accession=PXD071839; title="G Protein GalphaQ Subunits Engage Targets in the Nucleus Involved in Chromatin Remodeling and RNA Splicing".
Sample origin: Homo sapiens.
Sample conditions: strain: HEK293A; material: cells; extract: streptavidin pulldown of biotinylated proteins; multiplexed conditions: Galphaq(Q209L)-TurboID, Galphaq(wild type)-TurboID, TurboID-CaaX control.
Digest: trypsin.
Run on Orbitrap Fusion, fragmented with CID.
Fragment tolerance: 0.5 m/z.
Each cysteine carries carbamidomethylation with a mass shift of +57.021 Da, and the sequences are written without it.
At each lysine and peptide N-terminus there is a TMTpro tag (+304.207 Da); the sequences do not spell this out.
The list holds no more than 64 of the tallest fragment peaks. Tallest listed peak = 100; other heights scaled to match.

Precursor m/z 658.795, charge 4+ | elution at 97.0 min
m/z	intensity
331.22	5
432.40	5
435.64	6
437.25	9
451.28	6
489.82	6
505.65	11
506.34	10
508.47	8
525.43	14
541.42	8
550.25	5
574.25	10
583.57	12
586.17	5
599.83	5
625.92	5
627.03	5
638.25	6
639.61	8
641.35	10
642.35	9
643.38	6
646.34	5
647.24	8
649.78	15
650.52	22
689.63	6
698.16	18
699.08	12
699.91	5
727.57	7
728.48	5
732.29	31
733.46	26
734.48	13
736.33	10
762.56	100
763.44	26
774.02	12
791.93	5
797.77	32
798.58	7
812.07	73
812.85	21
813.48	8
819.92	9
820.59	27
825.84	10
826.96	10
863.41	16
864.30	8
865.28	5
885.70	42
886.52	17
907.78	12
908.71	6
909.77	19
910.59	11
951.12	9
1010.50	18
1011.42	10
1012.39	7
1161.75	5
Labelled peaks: 437.25 y3 +FDR, 574.25 y4 +H, 331.22 y5 2+ +S, 732.29 y6 +A, 863.41 y7 +M, 1010.50 y8 +F, 525.43 b6 2+, 762.56 b11 2+, 812.07 b12 2+ +V, 885.70 b13 2+ +F, 951.12 b14 2+ +M, 864.30 y7 M+1, 1011.42 y8 M+1
Putative IDs:
1) RECPSDECGAGVFMASHFDR (0.99)
Modified residues: only the fixed ones | Molecular formula: C103[13C]7H167N31[15N]2O36S3 | Monoisotopic mass: 2631.1589 Da | Share of listed intensity explained: 39% | Backbone bonds with an ion: 8 of 19 | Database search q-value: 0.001 | Taxon: Homo sapiens | Measured neutral mass: 2631.151 Da | Residues whose order the peaks leave open: R1-D6, E7-G11, F18-R20